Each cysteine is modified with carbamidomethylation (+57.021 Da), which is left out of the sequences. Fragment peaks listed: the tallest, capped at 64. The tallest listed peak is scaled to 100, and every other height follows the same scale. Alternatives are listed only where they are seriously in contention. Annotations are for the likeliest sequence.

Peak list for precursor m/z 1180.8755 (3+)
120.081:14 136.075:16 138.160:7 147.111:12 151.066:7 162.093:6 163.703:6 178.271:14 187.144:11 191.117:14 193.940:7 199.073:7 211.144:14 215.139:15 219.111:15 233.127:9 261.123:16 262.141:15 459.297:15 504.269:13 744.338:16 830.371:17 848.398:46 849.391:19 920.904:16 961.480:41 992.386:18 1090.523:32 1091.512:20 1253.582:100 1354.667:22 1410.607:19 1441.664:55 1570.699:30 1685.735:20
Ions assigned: 147.111 -> y1; 262.141 -> y2; 504.269 -> y4; 848.398 -> y7; 961.480 -> y8; 1090.523 -> y9; 1253.582 -> y10; 1441.664 -> y12; 1570.699 -> y13; 219.111 -> b2; 1685.735 -> b14; 744.338 -> y6-NH3; 920.904 -> b16-NH3(2+); 191.117 -> a2; 187.144 -> internal TI-CO; 215.139 -> internal TI; 120.081 -> immonium F; 136.075 -> immonium Y
Ranked matches:
1. AFQSLYNGHYNQDFATIESTYELSQEELDK (confidence 90%)
Molecular formula: C157H226N38O56; Calculated monoisotopic mass: 3539.6005 Da; Explained intensity: 68%; Backbone bonds with an ion: 11 of 29; Source protein: ATP synthase subunit delta (atpH, P63658); Protein positions: 94-123; Measured neutral mass: 3539.605 Da; Residues whose order the peaks leave open: A1-F2, Q3-F14, A15-I17, S19-T20, S24-E26, E27-L28

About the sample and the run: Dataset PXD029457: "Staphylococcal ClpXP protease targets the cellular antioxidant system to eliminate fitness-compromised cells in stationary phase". The sample derives from Staphylococcus aureus. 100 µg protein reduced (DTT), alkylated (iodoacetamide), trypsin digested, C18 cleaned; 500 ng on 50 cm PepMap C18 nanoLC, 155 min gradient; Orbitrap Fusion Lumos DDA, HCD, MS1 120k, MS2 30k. The proteins underwent trypsin digestion. MS instrument: Orbitrap Fusion Lumos.